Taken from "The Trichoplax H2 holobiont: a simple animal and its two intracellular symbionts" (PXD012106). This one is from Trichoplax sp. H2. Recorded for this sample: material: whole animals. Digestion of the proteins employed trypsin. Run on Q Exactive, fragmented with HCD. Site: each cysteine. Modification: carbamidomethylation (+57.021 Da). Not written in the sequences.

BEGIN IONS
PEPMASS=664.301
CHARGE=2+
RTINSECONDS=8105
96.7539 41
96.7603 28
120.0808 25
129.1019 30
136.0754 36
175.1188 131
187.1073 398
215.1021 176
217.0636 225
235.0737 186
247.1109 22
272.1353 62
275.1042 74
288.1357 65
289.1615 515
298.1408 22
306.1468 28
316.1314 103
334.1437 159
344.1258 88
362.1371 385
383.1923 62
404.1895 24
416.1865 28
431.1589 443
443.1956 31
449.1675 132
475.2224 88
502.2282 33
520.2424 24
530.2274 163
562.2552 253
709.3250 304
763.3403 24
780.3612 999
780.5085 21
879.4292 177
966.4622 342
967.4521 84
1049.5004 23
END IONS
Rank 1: DVM(ox)SVAFSADNR
Conf.: secure
PTMs: oxidation on M3
Elemental formula: C54H86N16O21S
Calculated mass: 1326.5874 Da
Explained intensity: 90%
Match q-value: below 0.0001
Protein: Small ribosomal subunit protein RACK1 (TRIADDRAFT_37621, B3RW27)
Location: 108-119
Order taken from the database: D1-V2
Ion assignments: imm. F (120.08), y1 (175.12), a2 (187.11), b2 (215.10), internal M(ox)S-18 (217.06), internal M(ox)S (235.07), internal VM(ox) (247.11), y2-17 (272.14), internal AFS-18 (288.14), y2 (289.16), b3-64 (298.14), internal AFS (306.15), a3 (334.14), b3-18 (344.13), b3 (362.14), y3 (404.19), b4-18 (431.16), b4 (449.17), y4 (475.22), b5-18 (530.23), y5 (562.26), y6 (709.33), y7-17 (763.34), y7 (780.36), y8 (879.43), y9 (966.46), y10-64 (1049.50)